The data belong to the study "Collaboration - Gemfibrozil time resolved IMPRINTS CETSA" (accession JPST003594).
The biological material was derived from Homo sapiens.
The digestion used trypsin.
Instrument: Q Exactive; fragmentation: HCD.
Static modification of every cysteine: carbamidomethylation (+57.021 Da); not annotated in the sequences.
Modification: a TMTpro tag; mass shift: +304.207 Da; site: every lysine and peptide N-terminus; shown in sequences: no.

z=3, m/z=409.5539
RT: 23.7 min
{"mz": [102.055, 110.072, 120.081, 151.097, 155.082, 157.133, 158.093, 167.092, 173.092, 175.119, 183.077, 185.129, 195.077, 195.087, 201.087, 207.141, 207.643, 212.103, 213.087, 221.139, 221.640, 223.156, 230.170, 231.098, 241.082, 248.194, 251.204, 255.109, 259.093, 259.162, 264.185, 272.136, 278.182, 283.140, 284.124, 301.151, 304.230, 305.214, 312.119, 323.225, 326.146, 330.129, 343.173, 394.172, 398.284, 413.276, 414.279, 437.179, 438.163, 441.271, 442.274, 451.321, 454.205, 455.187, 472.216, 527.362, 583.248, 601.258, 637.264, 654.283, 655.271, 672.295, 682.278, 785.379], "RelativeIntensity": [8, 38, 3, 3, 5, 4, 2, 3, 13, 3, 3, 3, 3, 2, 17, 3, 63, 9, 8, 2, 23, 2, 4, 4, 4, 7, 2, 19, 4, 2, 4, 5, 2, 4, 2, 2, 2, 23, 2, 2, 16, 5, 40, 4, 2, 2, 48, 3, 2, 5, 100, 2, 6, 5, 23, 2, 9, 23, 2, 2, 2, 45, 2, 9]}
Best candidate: HIAEEAD[Dehydrated]R
Certainty: 90%
Next best: none
Mods: dehydration on D7
Chemical formula: C46[13C]7H84N14[15N]2O17
Calculated mass: 1225.6376 Da
Precursor error: +1.9 ppm
Bonds covered: 7 of 7
Precursor neutral mass: 1225.640 Da
Residues whose order the peaks leave open: none
Fragment ions: 102.055 = imm. E, 110.072 = imm. H, 157.133 = internal-IA-CO, 158.093 = y_1-NH3, 173.092 = internal-AE-CO, 175.119 = y_1, 183.077 = internal-AE-H2O, 185.129 = internal-IA, 201.087 = internal-AE, 221.640 = b_1²⁺, 231.098 = internal-EE-CO, 241.082 = internal-EE-H2O, 255.109 = y_2-NH3, 259.093 = internal-EE, 272.136 = y_2, 278.182 = b_2²⁺, 305.214 = intact tag, 312.119 = internal-AEE-H2O, 326.146 = y_3-NH3, 330.129 = internal-AEE, 343.173 = y_3, 414.279 = a_1, 442.274 = b_1, 454.205 = y_4-H2O, 455.187 = y_4-NH3, 472.216 = y_4, 527.362 = a_2, 583.248 = y_5-H2O, 601.258 = y_5, 654.283 = y_6-H2O, 655.271 = y_6-NH3, 672.295 = y_6, 785.379 = y_7